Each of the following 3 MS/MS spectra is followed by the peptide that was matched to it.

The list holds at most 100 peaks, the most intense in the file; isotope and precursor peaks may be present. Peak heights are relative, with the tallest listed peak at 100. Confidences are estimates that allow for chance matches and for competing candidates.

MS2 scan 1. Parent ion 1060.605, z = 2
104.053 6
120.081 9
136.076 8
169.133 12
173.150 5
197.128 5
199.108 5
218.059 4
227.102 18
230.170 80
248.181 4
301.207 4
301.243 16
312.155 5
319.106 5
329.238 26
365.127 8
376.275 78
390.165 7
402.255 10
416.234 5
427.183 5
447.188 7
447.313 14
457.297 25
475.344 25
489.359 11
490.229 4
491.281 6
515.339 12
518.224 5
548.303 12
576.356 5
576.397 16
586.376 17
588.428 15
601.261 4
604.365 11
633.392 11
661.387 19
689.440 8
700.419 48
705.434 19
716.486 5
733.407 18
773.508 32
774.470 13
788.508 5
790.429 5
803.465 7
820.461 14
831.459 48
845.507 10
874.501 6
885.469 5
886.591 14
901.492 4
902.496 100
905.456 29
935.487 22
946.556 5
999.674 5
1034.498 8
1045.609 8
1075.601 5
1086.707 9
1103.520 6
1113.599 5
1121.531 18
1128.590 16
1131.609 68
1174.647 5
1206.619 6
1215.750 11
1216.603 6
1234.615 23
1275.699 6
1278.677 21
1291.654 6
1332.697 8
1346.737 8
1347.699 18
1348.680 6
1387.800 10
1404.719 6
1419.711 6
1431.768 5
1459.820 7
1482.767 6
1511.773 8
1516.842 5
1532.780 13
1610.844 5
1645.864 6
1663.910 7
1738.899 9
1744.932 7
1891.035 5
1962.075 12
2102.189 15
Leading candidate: [TMT6plex]-VQFEGDESLIGQIVK[TMT6plex] [0.99]
Matched peaks: 120.081 [immonium F]; 230.170 [intact tag]; 301.243 [a1]; 329.238 [b1]; 376.275 [y1]; 457.297 [b2]; 475.344 [y2]; 588.428 [y3]; 604.365 [b3]; 716.486 [y4]; 733.407 [b4]; 773.508 [y5]; 790.429 [b5]; 886.591 [y6]; 905.456 [b6]; 999.674 [y7]; 1034.498 [b7]; 1086.707 [y8]; 1103.520 [b8-H2O]; 1121.531 [b8]; 1206.619 [a9]; 1215.750 [y9]; 1216.603 [b9-H2O]; 1234.615 [b9]; 1347.699 [b10]; 1387.800 [y11]; 1404.719 [b11]; 1516.842 [y12]; 1532.780 [b12]; 1645.864 [b13]; 1663.910 [y13]; 1744.932 [b14]

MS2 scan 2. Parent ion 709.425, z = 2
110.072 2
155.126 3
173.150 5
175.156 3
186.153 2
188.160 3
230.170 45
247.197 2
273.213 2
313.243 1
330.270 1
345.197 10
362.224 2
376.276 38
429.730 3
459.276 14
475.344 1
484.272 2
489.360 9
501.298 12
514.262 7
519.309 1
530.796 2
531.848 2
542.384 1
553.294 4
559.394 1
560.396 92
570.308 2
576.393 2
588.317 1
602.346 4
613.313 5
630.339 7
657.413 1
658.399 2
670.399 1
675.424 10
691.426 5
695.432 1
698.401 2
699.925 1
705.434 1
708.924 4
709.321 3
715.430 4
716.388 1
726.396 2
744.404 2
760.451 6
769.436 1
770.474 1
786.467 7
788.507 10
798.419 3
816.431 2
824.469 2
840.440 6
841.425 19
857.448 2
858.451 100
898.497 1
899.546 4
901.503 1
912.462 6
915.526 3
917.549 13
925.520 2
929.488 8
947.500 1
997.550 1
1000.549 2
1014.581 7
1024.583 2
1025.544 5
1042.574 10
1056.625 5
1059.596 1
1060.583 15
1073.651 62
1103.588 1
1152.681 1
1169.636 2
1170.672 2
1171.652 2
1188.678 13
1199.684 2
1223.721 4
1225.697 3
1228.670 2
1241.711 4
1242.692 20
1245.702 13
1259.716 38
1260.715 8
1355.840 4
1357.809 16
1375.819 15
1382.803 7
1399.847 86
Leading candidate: [TMT6plex]-DREIDALK[TMT6plex] [0.99]
Matched peaks: 230.170 [intact tag]; 345.197 [b1]; 376.276 [y1]; 429.730 [b5^2+]; 459.276 [y6^2+]; 484.272 [b2-NH3]; 489.360 [y2]; 501.298 [b2]; 514.262 [internal REID]; 542.384 [y3-H2O]; 560.396 [y3]; 602.346 [a3]; 613.313 [b3-NH3]; 630.339 [b3]; 657.413 [y4-H2O]; 658.399 [y4-NH3]; 675.424 [y4]; 726.396 [b4-NH3]; 788.507 [y5]; 840.440 [b5-H2O]; 841.425 [b5-NH3]; 858.451 [b5]; 899.546 [y6-H2O]; 912.462 [b6-NH3]; 917.549 [y6]; 929.488 [b6]; 1014.581 [a7]; 1025.544 [b7-NH3]; 1042.574 [b7]; 1056.625 [y7-NH3]; 1073.651 [y7]

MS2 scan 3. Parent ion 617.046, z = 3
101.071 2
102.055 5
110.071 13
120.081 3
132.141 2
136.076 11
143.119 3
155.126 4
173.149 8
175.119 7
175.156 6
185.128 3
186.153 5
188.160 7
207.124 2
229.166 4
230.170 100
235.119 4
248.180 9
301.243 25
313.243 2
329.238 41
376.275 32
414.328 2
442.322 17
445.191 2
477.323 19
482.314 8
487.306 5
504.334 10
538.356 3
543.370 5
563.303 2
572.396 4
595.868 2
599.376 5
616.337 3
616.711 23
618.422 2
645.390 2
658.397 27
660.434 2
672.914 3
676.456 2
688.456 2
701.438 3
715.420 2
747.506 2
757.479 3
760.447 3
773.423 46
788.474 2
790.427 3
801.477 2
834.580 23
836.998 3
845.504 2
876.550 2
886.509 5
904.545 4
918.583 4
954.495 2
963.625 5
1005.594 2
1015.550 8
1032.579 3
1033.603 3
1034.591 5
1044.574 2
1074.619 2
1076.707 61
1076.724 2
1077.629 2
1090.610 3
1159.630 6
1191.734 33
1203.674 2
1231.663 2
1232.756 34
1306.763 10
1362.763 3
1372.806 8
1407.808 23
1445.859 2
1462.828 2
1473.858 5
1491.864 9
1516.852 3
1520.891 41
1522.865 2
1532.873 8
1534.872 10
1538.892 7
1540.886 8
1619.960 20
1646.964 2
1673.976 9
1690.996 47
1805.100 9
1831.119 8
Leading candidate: [TMT6plex]-VLTDDIEK[TMT6plex]TK[TMT6plex] [0.99]
Matched peaks: 102.055 [immonium E]; 230.170 [intact tag]; 301.243 [a1]; 329.238 [b1]; 376.275 [y1]; 414.328 [a2]; 442.322 [b2]; 445.191 [internal LTDD]; 477.323 [y2]; 482.314 [y4^2+]; 487.306 [internal EK[TMT6plex]]; 543.370 [b3]; 658.397 [b4]; 701.438 [internal IEK[TMT6plex]T]; 715.420 [internal DIEK[TMT6plex]]; 773.423 [b5]; 834.580 [y3]; 886.509 [b6]; 963.625 [y4]; 1015.550 [b7]; 1076.707 [y5]; 1191.734 [y6]; 1306.763 [y7]; 1372.806 [b8]; 1407.808 [y8]; 1445.859 [a9]; 1473.858 [b9]; 1520.891 [y9]

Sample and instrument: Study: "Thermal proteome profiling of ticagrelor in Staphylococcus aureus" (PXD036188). The sample under study is from Staphylococcus aureus. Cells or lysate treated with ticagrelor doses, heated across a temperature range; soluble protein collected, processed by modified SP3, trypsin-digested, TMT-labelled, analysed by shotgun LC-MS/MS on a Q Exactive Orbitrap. Proteolysis was carried out with trypsin. Run on Q Exactive.